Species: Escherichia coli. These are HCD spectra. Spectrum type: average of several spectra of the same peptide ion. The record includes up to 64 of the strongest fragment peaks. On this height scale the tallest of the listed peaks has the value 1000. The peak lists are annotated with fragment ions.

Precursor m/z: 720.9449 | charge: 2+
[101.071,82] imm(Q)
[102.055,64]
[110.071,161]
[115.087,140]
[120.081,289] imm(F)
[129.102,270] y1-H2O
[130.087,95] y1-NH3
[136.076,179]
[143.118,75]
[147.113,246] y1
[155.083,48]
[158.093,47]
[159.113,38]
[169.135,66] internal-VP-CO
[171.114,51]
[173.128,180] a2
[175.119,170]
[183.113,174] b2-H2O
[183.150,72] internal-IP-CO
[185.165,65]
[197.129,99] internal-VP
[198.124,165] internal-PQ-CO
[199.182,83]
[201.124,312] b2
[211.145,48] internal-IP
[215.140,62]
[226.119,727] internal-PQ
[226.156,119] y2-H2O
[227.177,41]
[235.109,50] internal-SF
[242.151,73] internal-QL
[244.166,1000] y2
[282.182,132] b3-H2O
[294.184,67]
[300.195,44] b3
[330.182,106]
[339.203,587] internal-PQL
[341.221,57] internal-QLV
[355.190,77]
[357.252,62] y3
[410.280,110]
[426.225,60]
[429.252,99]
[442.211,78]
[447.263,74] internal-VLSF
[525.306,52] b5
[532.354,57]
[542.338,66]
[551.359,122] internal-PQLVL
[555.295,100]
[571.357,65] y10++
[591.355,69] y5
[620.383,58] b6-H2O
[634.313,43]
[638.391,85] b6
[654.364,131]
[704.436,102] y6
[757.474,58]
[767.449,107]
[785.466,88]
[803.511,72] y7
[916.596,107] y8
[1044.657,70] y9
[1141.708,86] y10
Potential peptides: {"LSVPQLVLSFIPK": "near certain, 99%"}
Mods: none
Elemental formula: C70H117N15O17
Species: Escherichia coli
Order taken from the database: L1-S2, S9-F10